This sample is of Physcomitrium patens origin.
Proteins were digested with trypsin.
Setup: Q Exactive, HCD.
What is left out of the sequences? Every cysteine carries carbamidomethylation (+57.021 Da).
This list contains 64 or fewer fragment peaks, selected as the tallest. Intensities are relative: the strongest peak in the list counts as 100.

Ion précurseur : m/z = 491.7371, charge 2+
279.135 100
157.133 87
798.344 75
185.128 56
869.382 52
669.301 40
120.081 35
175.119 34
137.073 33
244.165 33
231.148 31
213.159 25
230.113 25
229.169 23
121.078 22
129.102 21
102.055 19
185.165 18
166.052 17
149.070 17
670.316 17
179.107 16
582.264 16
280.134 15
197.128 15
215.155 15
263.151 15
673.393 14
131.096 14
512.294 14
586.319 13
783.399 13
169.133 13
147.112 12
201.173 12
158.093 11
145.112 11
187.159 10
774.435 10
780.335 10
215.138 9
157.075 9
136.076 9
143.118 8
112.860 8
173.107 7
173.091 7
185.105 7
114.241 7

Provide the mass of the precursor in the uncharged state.
Neutral mass = 2 × (m/z − 1.00728) = 981.460 Da.

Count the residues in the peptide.
Residues: 8.

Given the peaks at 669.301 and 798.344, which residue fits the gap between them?
The peaks are 129.043 apart, matching glutamate (E) with residue mass 129.043.

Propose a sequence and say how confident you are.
{"LAESFMER": "fairly high"}

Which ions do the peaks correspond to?
157.133 a2; 798.344 y6; 185.128 b2; 869.382 y7; 669.301 y5; 120.081 imm F; 175.119 y1; 102.055 imm E; 582.264 y4; 158.093 y1-NH3; 780.335 y6-H2O

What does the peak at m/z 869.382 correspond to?
m/z 869.382 is identified as y7, representing the last 7 residues (AESFMER), charge 1+.